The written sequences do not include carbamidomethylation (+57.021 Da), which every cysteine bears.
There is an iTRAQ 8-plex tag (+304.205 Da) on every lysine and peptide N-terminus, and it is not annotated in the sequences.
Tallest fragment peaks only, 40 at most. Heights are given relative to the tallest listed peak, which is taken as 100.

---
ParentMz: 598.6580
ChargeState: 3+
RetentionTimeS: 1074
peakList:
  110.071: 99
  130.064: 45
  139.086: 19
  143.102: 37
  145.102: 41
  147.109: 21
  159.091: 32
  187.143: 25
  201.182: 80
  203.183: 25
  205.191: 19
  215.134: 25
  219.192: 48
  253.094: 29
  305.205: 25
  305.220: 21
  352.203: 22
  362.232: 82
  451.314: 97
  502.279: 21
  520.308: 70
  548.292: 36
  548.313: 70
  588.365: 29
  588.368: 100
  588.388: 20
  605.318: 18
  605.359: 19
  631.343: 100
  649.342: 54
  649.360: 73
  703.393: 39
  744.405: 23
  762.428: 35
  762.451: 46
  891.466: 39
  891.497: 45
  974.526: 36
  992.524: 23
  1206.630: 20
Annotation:
- y1, 451.314
- y2, 588.368
- y3, 703.393
- y3²⁺, 352.203
- b1, 362.232
- b2, 548.313
- b3, 649.360
- b4, 762.451
- b5, 891.497
- b6, 992.524
- b8, 1206.630
- b3-H2O, 631.343
- b4-H2O, 744.405
- b6-H2O, 974.526
- a2, 520.308
- internal-TL-CO, 187.143
- internal-TL, 215.134
- internal-DH, 253.094
- imm. H, 110.071
- imm. W, 159.091
- cleaved tag, 305.205
Sequence: GWTLETVDHK
Chance of being right: 99%
PTMs: only the fixed ones
Theoretical neutral mass: 1792.9933 Da
Intensity explained: 63%
Neutral mass: 1792.952 Da

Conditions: Sampled organism(s): Arachis hypogaea. Recorded for this sample: run type: fraction series; material: shell; extract: high-pH reversed-phase peptide fraction; itraq channels: mixed treatment conditions. The proteins were cleaved with trypsin. Recorded on TripleTOF 5600.